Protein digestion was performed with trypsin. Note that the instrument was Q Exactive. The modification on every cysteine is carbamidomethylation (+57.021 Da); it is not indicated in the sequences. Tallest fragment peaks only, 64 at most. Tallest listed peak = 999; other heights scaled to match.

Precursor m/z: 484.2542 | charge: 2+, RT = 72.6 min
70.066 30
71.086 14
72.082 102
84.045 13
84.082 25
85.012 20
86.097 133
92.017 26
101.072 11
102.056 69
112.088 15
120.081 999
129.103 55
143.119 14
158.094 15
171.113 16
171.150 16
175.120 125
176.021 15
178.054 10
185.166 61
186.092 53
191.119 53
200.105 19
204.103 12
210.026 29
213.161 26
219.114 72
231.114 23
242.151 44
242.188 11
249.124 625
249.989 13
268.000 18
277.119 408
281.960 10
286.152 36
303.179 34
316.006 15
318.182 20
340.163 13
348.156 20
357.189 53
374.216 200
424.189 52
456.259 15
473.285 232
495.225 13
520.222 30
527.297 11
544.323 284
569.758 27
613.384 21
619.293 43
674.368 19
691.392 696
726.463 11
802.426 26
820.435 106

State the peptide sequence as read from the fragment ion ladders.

The uncharged mass of the precursor at m/z 484.2542 (2+) is 966.494 Da.

Reading the y ions from the C-terminus, with water plus a proton (19.018) as the start:
y1 175.120: +156.102 = R
y2 303.179: +128.059 = Q
y3 374.216: +71.037 = A
y4 473.285: +99.069 = V
y5 544.323: +71.038 = A
y6 691.392: +147.069 = F
y7 820.435: +129.043 = E
Remaining mass between the last y ion and MH+: 147.07 = F

Beginning at a proton (1.007), read the b ions from the N-terminus:
b2 277.119: +276.112 = a gap that fits E + F (order open)
b3 424.189: +147.070 = F
b4 495.225: +71.036 = A

Result: FEFAVAQR, 966.492 Da (calculated).

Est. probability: 0.99
Ion assignments: imm F at 120.08, y6 at 691.39, a2 at 249.12, b2 at 277.12, y5 at 544.32, y4 at 473.29, y3 at 374.22, y1 at 175.12, y7 at 820.44, imm V at 72.08, internal FA at 219.11, imm E at 102.06, internal FA-28 at 191.12, y3-17 at 357.19, b3 at 424.19, internal AVA at 242.15, y2-17 at 286.15, y2 at 303.18, y7-18 at 802.43, internal FAV at 318.18, internal EFA at 348.16, y6-17 at 674.37, internal AQ at 200.11, internal AV at 171.11, y4-17 at 456.26, imm R-17 at 112.09, y1-17 at 158.09, internal AV-28 at 143.12, b4 at 495.23, imm E-18 at 84.05, imm Q at 101.07, y5-17 at 527.30